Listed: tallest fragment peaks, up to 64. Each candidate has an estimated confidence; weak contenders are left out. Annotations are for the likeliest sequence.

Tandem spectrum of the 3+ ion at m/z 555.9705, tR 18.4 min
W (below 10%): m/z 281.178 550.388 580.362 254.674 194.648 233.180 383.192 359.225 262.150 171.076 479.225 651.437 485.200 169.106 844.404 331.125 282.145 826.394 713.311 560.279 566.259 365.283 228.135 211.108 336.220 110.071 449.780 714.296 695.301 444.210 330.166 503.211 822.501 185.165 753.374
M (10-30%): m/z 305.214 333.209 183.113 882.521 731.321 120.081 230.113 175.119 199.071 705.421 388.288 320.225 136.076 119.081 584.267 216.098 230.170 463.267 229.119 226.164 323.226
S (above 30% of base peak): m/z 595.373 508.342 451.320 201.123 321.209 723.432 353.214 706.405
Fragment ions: a2 at 201.123, b2-H2O at 211.108, internal-TN at 216.098, y1^2 at 226.164, internal-VQ at 228.135, b2 at 229.119, y2^2 at 254.674, b3-H2O at 282.145, whole tag at 305.214, internal-SEL at 330.166, internal-NSE at 331.125, y4-H2O^2 at 353.214, b4-H2O at 383.192, internal-NSEL at 444.210, y1 at 451.320, y2 at 508.342, b6-H2O at 584.267, y3 at 595.373, y4-H2O at 705.421, y4-NH3 at 706.405, b7-H2O at 713.311, b7-NH3 at 714.296, y4 at 723.432, b7 at 731.321, y5 at 822.501, b8-H2O at 826.394, b8 at 844.404
Candidate peptides:
1. EVATNSELVQSGK[TMTpro], 0.99
PTMs: a TMTpro tag on K13 | Matched intensity: 59% | Order not shown by the fragments: E1-V2, A3-E7

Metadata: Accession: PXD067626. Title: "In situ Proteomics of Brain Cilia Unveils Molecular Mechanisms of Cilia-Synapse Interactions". Sample species: Mus musculus. Conditions of this sample: extract: streptavidin-enriched biotinylated proteins; fraction: fraction 2. The enzyme used for digestion was trypsin. Fragmentation by HCD.